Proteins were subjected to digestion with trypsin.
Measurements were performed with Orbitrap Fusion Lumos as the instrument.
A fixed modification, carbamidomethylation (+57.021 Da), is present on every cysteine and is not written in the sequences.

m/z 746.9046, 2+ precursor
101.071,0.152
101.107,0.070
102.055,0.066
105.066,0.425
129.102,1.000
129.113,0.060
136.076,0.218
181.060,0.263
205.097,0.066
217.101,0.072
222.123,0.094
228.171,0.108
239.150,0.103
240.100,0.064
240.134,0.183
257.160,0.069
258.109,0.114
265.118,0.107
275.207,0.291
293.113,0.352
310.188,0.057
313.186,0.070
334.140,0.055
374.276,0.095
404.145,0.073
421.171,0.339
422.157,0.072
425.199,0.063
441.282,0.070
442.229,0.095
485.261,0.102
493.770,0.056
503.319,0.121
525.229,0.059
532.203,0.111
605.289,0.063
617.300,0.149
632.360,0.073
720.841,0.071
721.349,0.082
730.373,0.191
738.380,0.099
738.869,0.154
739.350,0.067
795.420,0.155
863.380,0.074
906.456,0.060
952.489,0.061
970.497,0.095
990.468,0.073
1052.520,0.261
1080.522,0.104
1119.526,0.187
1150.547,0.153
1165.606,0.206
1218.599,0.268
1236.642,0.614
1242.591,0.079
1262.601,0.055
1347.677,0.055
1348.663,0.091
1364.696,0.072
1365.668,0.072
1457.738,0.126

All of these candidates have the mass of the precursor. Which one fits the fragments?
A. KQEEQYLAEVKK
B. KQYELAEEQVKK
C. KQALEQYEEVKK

C, i.e. KQALEQYEEVKK. Matched b and y ions per candidate: 8 for A, 7 for B and 13 for C.

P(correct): 0.99
Peak labels: 129.102: y1-H2O, 1236.642: y10, 421.171: internal-EQY, 275.207: y2, 1218.599: b10, 1052.520: y8, 136.076: imm. Y, 1165.606: y9, 1119.526: b9, 240.134: b2-NH3, 795.420: y6, 101.071: imm. Q, 503.319: y4, 239.150: b2-H2O, 738.380: parent-NH3(2+), 374.276: y3, 442.229: internal-QALE, 632.360: y5, 404.145: internal-YEE-H2O, 422.157: internal-YEE, 1364.696: y11, 441.282: b4, 313.186: internal-QAL, 101.107: a1, 257.160: b2, 102.055: imm. E, 906.456: y7-NH3, 310.188: b3-H2O, 1347.677: y11-NH3